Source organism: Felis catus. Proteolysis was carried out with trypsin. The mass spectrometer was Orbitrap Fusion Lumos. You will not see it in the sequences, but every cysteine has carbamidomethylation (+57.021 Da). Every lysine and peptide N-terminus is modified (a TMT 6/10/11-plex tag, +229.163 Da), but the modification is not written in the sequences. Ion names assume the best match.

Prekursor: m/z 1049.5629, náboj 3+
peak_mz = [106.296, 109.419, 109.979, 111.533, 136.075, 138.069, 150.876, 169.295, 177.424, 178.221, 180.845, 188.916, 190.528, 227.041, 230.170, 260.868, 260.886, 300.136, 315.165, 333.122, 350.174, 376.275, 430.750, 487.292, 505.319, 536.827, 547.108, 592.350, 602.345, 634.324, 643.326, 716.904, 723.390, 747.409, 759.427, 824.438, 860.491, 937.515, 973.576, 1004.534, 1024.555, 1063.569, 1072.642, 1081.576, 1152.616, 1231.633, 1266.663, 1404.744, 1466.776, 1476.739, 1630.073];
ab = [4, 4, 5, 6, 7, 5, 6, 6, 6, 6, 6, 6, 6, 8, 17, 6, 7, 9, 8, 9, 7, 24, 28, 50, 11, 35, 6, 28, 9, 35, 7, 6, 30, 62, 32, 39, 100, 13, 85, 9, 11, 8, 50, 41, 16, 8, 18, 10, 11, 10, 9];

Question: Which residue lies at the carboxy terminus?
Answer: Lysine, written K.

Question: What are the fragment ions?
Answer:
* 136.075 = Imm-Y
* 230.170 = tag ion
* 315.165 = int(SNL)
* 333.122 = int(MSN)
* 376.275 = y1
* 505.319 = y2
* 592.350 = y3
* 634.324 = b4
* 723.390 = y4
* 747.409 = b5
* 824.438 = y5
* 860.491 = b6
* 937.515 = y6
* 973.576 = b7
* 1024.555 = y7
* 1063.569 = y8-H2O
* 1072.642 = b8
* 1081.576 = y8
* 1152.616 = y9
* 1266.663 = y10
* 1466.776 = y12

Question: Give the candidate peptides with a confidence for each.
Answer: TTSDLLLVMSNLYSLNAGSLTMSEK 99%

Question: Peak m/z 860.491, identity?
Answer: The peak at m/z 860.491 is b6: the first 6 residues (TTSDLL), charge 1+.